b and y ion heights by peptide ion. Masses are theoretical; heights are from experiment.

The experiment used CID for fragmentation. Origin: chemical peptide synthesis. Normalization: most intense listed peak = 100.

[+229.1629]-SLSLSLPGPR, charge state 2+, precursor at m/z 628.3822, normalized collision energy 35
270.169   2 y5²⁺
272.172   5 y2
313.685   3 y6²⁺
317.202   34 b1
329.193   10 y3
413.743   2 y8²⁺
426.246   62 y4
430.286   31 b2
470.285   2 y9²⁺
517.318   35 b3
539.330   20 y5
630.402   4 b4
717.434   86 b5
739.446   24 y7
826.478   68 y8
830.518   100 b6
927.571   4 b7
939.562   45 y9
984.593   17 b8
1081.646   11 b9

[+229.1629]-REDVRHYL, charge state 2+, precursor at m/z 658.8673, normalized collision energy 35
295.165   2 y2
344.200   7 y5²⁺
386.271   8 b1
432.224   9 y3
443.259   5 b5²⁺
511.788   4 b6²⁺
515.314   5 b2
588.325   4 y4
593.320   9 b7²⁺
630.341   93 b3
687.394   100 y5
729.409   2 b4
802.421   6 y6
885.510   8 b5
931.463   4 y7

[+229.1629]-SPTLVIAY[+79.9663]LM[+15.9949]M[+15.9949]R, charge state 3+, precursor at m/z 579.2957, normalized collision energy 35
175.119   5 y1
317.202   2 b1
322.154   8 y2
413.155   8 y5²⁺
414.255   3 b2
448.674   40 y6²⁺
469.190   25 y3
505.216   100 y7²⁺
515.303   19 b3
554.750   56 y8²⁺
582.274   1 y4
611.292   2 y9²⁺
628.387   33 b4
661.816   1 y10²⁺
710.342   3 y11²⁺
727.455   88 b5
825.303   54 y5
840.539   39 b6
896.341   46 y6
911.576   4 b7
1009.425   14 y7
1154.606   2 b8

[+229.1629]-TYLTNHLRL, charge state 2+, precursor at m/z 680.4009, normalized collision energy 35
288.203   6 y2
331.218   9 b1
401.287   3 y3
480.261   31 b6²⁺
494.281   16 b2
536.803   16 b7²⁺
538.346   6 y4
607.365   19 b3
614.854   100 b8²⁺
652.389   84 y5
708.413   9 b4
753.437   16 y6
822.456   28 b5
866.521   12 y7
959.515   12 b6
1029.584   22 y8
1072.599   9 b7

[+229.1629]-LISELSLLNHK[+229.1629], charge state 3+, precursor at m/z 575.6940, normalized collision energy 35
188.642   1 y1²⁺
257.171   28 y2²⁺
314.192   29 y3²⁺
343.254   7 b1
370.734   25 y4²⁺
376.276   87 y1
456.338   9 b2
470.793   11 y6²⁺
513.335   76 y2
527.335   27 y7²⁺
543.370   7 b3
591.856   1 y8²⁺
627.378   100 y3
635.372   5 y9²⁺
672.413   34 b4
675.403   17 b10²⁺
691.914   5 y10²⁺
740.462   27 y4
785.497   36 b5
853.546   6 y5
872.529   44 b6
940.578   3 y6
985.613   30 b7
1098.697   19 b8
1212.740   13 b9

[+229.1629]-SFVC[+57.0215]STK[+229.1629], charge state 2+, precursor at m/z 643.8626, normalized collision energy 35
317.202   31 b1
376.276   47 y1
412.231   1 y5²⁺
464.271   54 b2
477.323   25 y2
485.765   3 y6²⁺
563.339   71 b3
564.355   64 y3
723.370   29 b4
724.386   100 y4
810.402   15 b5
823.455   58 y5
911.449   20 b6
970.523   55 y6

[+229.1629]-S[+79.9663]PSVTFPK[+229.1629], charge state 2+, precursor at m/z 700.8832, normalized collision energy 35
376.276   23 y1
397.169   50 b1
454.276   1 y6²⁺
473.328   60 y2
494.221   1 b2
502.803   2 y7²⁺
581.253   2 b3
620.397   24 y3
680.322   7 b4
721.445   28 y4
781.369   3 b5
820.513   10 y5
907.545   2 y6
928.438   8 b6
1004.598   100 y7
1025.491   7 b7

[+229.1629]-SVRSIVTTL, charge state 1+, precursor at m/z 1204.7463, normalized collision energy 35
416.271   20 b2
433.266   5 y4
572.372   55 b3
659.404   22 b4
772.488   35 b5
789.483   22 y7
871.556   33 b6
888.551   35 y8
972.604   35 b7
1073.652   100 b8

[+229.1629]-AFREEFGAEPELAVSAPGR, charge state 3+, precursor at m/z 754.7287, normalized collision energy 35
301.207   2 b1
302.692   2 b3²⁺
329.193   7 y3
367.213   4 b4²⁺
400.230   6 y4
431.735   14 b5²⁺
448.276   2 b2
487.262   30 y5
498.777   6 y10²⁺
505.269   3 b6²⁺
533.780   11 b7²⁺
569.298   29 b8²⁺
586.331   29 y6
604.377   1 b3
633.819   100 b9²⁺
657.368   36 y7
682.346   13 b10²⁺
700.862   1 y14²⁺
733.419   9 b4
746.867   16 b11²⁺
770.452   25 y8
803.409   28 b12²⁺
829.905   2 y16²⁺
838.928   53 b13²⁺
862.462   2 b5
888.462   21 b14²⁺
899.495   7 y9
907.955   2 y17²⁺
931.978   14 b15²⁺
967.497   6 b16²⁺
981.489   3 y18²⁺
996.547   70 y10
1009.530   2 b6
1044.534   5 b18²⁺
1066.552   2 b7
1125.590   3 y11
1137.589   6 b8
1196.627   1 y12
1253.648   3 y13
1266.632   20 b9
1400.717   4 y14
1492.727   2 b11

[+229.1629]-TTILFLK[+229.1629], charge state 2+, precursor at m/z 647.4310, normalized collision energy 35
331.218   27 b1
375.260   2 y4²⁺
376.276   55 y1
431.802   2 y5²⁺
432.266   38 b2
489.360   57 y2
545.350   69 b3
636.428   77 y3
658.434   57 b4
749.512   100 y4
805.502   55 b5
862.596   30 y5
918.586   33 b6
963.644   44 y6

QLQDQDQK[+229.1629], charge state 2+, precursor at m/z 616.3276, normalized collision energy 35
242.150   4 b2
370.208   3 b3
374.214   4 y4²⁺
376.276   100 y1
431.727   12 y5²⁺
485.235   21 b4
495.756   60 y6²⁺
504.334   88 y2
552.298   16 y7²⁺
728.321   7 b6
747.420   25 y4
856.380   6 b7
862.447   50 y5
990.505   18 y6